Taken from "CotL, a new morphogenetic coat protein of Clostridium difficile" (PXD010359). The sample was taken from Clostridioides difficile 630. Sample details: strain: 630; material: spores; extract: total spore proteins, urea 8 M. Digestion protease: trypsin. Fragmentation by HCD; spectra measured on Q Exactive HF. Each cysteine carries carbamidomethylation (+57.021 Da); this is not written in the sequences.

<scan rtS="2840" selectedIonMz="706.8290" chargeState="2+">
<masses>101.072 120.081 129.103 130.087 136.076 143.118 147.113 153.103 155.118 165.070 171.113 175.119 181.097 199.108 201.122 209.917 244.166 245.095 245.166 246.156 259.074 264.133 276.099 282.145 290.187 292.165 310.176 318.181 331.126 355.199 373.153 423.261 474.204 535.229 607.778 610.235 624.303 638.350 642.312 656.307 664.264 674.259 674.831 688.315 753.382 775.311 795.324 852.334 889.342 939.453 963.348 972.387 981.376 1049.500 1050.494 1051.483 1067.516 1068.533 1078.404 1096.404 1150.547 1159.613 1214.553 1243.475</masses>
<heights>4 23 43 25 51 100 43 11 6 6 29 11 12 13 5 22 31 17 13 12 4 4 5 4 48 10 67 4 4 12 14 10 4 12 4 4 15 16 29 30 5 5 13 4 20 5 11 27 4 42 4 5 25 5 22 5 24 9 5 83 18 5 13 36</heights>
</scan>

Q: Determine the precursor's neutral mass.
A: 1411.643 Da, obtained as 2 × (m/z − 1.00728).

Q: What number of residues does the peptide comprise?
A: 11 residues long.

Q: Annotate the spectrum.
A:
mz,ion
101.072,imm(Q)
129.103,y1-18
130.087,y1-17
136.076,imm(Y)
147.113,y1
171.113,a2
181.097,b2-18
199.108,b2
282.145,b3-64
292.165,y2-18
310.176,y2
331.126,int(DNT)
373.153,int(PM(+15.99)Q)
423.261,y3
474.204,b4
607.778,y9^2
638.350,y5
656.307,y10^2
674.259,int(PM(+15.99)QWD)
674.831,p-64^2
753.382,y6
775.311,b6
889.342,b7
939.453,y7
972.387,b8-18
1049.500,y8-18
1050.494,y8-17
1067.516,y8
1214.553,y9

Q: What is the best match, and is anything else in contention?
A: TPM(+15.99)QWDNTIYK (99%)

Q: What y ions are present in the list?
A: y1, y2, y3, y5, y6, y7, y8, y9 and y10.

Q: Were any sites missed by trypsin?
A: None present.

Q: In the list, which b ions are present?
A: b2, b4, b6 and b7.

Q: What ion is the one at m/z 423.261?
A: m/z 423.261 represents y3, namely the last 3 residues (IYK), charge 1+.